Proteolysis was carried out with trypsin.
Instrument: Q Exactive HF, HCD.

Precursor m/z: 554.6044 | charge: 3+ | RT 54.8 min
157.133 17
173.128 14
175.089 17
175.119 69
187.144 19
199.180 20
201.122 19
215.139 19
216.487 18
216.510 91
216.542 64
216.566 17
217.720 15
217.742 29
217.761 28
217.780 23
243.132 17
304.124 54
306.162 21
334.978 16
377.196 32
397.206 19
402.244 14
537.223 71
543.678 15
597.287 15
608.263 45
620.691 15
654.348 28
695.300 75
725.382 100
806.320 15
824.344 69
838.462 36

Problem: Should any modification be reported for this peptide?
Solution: Reportable modification: yes; carbamidomethylation on C12.

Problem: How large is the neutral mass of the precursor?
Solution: The calculation (m/z − 1.00728) × 3 returns 1660.791 Da.

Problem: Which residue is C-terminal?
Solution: Arginine (R).

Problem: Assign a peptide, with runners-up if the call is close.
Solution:
1) KPGLEEAIESAC[Carbamidomethyl]AMR	confident

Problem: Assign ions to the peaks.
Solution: y1 (175.119), y2 (306.162), y3 (377.196), y4 (537.223), y5 (608.263), y6 (695.300), y7 (824.344), b6 (654.348), b7 (725.382), b8 (838.462), y7-18 (806.320), int. LE-28 (215.139), int. LE (243.132), int. PGLE (397.206), int. PGLEEA (597.287)

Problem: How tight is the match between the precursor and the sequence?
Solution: Calculated m/z: 554.6044; error: +0.1 ppm.

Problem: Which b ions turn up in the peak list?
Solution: b6, b7 and b8.

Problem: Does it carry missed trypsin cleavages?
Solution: None present.